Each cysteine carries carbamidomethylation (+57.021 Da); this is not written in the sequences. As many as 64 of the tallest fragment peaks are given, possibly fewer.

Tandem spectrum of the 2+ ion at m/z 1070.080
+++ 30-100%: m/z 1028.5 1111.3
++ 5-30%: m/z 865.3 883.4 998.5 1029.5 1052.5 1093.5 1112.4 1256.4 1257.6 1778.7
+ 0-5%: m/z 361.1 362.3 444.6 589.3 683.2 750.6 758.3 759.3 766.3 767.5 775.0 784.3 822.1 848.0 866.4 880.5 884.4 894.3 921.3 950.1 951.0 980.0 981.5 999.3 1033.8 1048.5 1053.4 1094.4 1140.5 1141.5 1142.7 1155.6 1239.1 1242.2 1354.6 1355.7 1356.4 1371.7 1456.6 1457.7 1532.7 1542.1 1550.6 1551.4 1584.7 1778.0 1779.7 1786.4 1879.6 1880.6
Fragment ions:
361.1 → y3 +TLK
589.3 → y5 +DI
1028.5 → y9
1141.5 → y10 +I
1256.4 → y11 +D
1355.7 → y12 +V
1456.6 → y13 +T
950.1 → y17^2
683.2 → b6
883.4 → b8 +TV
998.5 → b9 +D
1111.3 → b10 +I
1550.6 → b14
1778.7 → b16 +DI
766.3 → b7-18
865.3 → b8-18
981.5 → b9-17
1093.5 → b10-18
884.4 → b8 isotope
999.3 → b9 isotope
1029.5 → y9 isotope
1112.4 → b10 isotope
1457.7 → y13 isotope
1779.7 → b16 isotope
Matches:
1) [Delta:H(2)C(2)]-TILSNQTVDIPENVDITLK (85%)
2) another sequence or form (15%)
Calculated monoisotopic mass: 2138.1471 Da; Share of listed intensity explained: 77%; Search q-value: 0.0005; From protein: Large ribosomal subunit protein uL6 (RPL9, P32969); Position in protein: 3-21; Stretches of unproven order: T1-I2, L3-Q6, P11-V14, D15-I16, T17-K19

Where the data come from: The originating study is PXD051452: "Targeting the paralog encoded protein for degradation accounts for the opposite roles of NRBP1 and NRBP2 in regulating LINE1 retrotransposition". The sample was obtained from Homo sapiens. Experimental condition: strain: MCF-7; material: cells; extract: immunoprecipitate, in-gel trypsin digest. Digestion: trypsin. Low-resolution MS/MS; allow 0.5 m/z on fragment masses.